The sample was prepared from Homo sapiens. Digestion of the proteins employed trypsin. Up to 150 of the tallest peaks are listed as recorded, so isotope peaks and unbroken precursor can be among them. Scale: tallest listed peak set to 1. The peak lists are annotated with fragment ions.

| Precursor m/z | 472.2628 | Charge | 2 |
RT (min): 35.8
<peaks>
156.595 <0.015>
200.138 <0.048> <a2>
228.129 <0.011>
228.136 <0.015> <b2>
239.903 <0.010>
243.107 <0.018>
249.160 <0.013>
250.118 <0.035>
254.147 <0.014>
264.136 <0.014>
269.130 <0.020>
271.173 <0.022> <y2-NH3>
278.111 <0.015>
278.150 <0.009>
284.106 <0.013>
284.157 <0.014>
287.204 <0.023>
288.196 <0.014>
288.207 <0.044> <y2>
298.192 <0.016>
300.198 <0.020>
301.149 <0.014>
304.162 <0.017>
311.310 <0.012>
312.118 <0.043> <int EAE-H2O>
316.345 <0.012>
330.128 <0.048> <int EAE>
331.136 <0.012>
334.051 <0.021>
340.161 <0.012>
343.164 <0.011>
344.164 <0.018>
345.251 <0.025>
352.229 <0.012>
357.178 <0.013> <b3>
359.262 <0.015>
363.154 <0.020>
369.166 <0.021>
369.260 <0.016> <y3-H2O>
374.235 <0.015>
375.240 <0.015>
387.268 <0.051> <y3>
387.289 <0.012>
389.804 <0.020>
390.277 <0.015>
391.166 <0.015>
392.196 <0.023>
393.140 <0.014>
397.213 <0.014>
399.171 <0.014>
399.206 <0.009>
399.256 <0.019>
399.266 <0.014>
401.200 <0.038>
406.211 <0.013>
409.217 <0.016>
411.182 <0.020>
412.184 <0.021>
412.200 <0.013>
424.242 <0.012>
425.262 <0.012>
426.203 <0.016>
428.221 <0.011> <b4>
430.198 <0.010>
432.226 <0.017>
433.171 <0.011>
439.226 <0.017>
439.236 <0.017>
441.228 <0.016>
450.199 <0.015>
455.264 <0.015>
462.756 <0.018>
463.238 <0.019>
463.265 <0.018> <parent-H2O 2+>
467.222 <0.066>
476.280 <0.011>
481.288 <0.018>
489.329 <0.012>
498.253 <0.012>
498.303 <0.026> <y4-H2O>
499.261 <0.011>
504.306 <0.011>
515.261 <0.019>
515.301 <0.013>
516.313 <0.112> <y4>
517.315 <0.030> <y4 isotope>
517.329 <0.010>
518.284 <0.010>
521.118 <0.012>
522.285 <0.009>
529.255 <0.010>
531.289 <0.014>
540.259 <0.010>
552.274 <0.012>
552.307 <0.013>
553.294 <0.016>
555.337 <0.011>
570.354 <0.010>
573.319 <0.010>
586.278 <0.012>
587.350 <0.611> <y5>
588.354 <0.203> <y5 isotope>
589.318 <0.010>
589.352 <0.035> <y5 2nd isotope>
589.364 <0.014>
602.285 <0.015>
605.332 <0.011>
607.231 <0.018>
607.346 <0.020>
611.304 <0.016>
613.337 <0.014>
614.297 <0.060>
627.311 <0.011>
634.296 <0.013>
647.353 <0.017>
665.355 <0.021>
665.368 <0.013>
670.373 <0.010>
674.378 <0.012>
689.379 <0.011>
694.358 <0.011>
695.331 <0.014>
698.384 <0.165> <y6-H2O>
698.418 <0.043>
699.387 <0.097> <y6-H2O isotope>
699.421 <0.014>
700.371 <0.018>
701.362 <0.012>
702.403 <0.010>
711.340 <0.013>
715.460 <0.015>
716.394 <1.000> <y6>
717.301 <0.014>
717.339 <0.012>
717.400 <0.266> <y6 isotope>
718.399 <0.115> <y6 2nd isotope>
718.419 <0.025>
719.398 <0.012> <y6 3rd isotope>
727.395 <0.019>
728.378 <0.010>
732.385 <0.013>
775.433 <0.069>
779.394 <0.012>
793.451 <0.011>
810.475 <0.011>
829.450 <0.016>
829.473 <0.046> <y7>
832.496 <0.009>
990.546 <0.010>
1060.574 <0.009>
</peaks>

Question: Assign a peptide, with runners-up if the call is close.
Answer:
* [+57.0215]-GLEAEVLR, probability 85%

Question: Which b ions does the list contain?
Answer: b2, b3 and b4.

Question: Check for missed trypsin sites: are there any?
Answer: No.